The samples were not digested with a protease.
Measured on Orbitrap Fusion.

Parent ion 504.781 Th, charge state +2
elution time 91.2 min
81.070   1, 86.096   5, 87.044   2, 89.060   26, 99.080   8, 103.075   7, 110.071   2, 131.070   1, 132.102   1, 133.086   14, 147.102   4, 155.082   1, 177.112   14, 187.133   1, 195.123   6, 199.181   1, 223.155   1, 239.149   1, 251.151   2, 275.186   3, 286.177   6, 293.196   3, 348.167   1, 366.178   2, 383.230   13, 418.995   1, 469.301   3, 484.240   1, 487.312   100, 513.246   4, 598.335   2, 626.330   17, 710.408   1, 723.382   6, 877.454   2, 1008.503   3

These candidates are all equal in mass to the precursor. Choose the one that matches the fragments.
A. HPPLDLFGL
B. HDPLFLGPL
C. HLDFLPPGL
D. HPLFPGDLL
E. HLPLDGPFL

C
b and y ions matched in the spectrum: 2 for A, 4 for B, 9 for C, 2 for D and 3 for E.

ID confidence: 99%
Assigned peaks: 626.330: b5; 383.230: y4; 723.382: b6; 286.177: y3; 86.096: immonium L/I; 513.246: b4; 110.071: immonium H; 598.335: a5; 251.151: b2; 366.178: b3; 877.454: b8; 348.167: b3-H2O; 223.155: a2; 132.102: y1